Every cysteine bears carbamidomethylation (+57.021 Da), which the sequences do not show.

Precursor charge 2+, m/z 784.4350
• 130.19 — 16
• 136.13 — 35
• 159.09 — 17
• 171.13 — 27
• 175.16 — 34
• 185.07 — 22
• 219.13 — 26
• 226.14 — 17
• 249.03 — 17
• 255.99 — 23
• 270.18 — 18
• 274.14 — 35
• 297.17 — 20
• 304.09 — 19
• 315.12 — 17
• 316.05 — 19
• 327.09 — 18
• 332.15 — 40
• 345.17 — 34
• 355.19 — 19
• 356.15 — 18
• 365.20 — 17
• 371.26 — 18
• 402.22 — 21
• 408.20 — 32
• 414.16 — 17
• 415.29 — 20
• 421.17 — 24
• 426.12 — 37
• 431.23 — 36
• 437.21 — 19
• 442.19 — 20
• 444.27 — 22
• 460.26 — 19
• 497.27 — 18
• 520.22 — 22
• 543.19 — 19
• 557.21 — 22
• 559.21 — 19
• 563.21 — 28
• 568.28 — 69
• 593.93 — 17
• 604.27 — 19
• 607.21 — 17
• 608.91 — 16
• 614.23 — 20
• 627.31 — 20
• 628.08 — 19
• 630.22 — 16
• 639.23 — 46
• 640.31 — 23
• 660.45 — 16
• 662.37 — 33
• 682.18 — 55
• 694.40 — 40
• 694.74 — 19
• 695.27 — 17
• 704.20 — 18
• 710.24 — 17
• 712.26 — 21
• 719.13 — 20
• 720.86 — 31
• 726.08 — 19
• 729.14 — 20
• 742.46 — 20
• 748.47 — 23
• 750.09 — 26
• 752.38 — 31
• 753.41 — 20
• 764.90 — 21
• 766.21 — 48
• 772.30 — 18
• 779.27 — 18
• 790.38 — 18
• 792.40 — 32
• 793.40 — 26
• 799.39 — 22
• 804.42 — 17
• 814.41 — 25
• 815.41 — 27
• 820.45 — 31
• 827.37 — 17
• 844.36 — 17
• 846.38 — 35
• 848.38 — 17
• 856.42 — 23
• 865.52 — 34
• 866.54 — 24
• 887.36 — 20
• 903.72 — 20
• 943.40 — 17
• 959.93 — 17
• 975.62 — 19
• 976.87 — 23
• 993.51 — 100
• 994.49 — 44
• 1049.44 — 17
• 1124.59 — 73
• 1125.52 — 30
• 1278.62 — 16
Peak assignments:
m/z 332.15: y3+
m/z 431.23: y4+
m/z 568.28: y5+
m/z 639.23: y6+
m/z 752.38: y7+
m/z 865.52: y8+
m/z 993.51: y10+
m/z 497.27: y10++
m/z 1124.59: y11+
m/z 171.13: b2+
m/z 444.27: b5+
m/z 315.12: y3-NH3+
m/z 414.16: y4-NH3+
m/z 1278.62: y13-H2O+
m/z 355.19: b4-H2O+
m/z 426.12: b5-H2O+
m/z 557.21: b6-H2O+
m/z 614.23: b7-H2O+
m/z 345.17: a4+
m/z 604.27: a7+
m/z 640.31: y6+ iso1
m/z 866.54: y8+ iso1
m/z 994.49: y10+ iso1
m/z 1125.52: y11+ iso1
Best candidate: VATTAMGALIAHVGQK
Posterior probability: 99%
Theoretical neutral mass: 1566.8552 Da
Intensity explained: 33%
Protein match: Transketolase, central region (Tery_4645, Q10VV8)
Stretches of unproven order: V1-A2, T3-A5, G7-A8, G14-K16

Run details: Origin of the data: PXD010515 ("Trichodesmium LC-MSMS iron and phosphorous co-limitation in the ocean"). Organism of origin: Trichodesmium erythraeum IMS101. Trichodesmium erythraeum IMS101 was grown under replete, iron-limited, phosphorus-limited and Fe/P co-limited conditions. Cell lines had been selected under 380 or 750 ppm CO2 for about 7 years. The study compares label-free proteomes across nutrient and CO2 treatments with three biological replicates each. Recorded for this sample: strain: IMS101. Cleavage enzyme: trypsin. Instrument | Orbitrap Fusion. Fragments were measured at unit resolution, so match them within 0.5 m/z.